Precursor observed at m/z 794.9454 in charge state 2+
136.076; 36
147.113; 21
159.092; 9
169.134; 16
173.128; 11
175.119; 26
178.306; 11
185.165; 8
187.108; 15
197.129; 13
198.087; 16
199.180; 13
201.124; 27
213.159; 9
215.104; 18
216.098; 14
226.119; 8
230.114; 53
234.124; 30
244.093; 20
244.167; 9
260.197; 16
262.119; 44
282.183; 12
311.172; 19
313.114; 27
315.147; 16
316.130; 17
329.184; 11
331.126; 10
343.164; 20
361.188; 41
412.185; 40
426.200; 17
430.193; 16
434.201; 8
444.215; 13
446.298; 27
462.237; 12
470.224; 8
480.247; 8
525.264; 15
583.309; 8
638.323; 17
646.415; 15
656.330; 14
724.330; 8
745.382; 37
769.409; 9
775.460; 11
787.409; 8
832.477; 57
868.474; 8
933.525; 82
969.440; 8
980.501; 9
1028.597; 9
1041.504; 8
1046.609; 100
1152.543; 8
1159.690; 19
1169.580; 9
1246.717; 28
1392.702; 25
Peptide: VDQSILTGE[Methyl]SVSVIK
Chance of being right: 35%
Ions assigned: 1046.609 = y_10; 933.525 = y_9; 832.477 = y_8; 412.185 = b_4-H2O; 1246.717 = y_12; 446.298 = y_4; 313.114 = internal DQS-H2O; 147.113 = y_1; 343.164 = b_3; 311.172 = internal QSI-H2O; 1159.690 = y_11; 215.104 = b_2; 430.193 = b_4; 260.197 = y_2; 187.108 = a_2; 525.264 = b_5-H2O; 329.184 = internal QSI; 775.460 = y_7; 331.126 = internal DQS; 1028.597 = y_10-H2O

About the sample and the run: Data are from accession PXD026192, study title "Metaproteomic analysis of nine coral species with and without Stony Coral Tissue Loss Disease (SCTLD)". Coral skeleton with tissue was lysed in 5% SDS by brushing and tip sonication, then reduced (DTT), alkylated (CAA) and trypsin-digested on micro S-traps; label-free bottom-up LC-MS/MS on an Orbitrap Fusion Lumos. Recorded for this sample: organism: Pseudodiploria clivosa; material: coral nubbin (tissue with skeleton). Enzyme: trypsin. Spectrometer: Orbitrap Fusion Lumos.